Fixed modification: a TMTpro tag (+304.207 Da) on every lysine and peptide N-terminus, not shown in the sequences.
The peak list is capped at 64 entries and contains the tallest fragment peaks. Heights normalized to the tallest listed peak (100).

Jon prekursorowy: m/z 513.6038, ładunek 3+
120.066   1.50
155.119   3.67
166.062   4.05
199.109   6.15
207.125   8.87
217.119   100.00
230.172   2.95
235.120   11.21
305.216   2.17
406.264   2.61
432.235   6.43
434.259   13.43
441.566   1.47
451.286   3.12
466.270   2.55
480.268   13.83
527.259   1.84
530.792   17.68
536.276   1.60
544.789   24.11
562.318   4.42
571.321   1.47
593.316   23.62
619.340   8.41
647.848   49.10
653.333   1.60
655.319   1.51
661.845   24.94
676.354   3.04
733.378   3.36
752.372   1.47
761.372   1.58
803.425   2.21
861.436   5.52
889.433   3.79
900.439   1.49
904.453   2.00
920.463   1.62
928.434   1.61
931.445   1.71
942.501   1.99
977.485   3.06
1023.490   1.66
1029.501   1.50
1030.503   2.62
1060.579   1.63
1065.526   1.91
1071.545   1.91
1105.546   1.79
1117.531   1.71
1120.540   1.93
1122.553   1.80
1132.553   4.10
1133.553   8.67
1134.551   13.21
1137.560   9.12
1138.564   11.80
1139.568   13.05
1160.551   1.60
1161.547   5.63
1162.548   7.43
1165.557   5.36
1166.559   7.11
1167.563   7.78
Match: EQGPSREPHPT
ID confidence: 99%
Modifications: only the fixed ones; Elemental formula: C59[13C]7H104N18[15N]2O22; Monoisotopic mass: 1537.7810 Da; Mass error: +5.6 ppm; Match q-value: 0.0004; Protein: mRNA (2'-O-methyladenosine-N(6)-)-methyltransferase (Pcif1, P59114); Position in protein: 696-706; Organism: Mus musculus
Interpreted peaks:
  120.066 y1
  199.109 y2-H2O
  207.125 int PH-CO
  217.119 y2
  235.120 int PH
  305.216 whole tag
  406.264 a1
  434.259 b1
  480.268 b6²⁺
  536.276 b7-NH3²⁺
  544.789 b7²⁺
  562.318 b2
  593.316 b8²⁺
  619.340 b3
  653.333 b9-NH3²⁺
  661.845 b9²⁺
  803.425 b5
  920.463 y8
  942.501 b6-NH3
  977.485 y9
  1071.545 b7-NH3
  1105.546 y10

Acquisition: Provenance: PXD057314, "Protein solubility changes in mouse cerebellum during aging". Sample: Mus musculus. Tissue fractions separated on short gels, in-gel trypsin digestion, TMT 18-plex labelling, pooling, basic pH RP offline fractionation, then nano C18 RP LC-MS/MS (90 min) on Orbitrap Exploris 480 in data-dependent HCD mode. enzyme=trypsin. Precursors were fragmented using HCD; instrument: Orbitrap Exploris 480.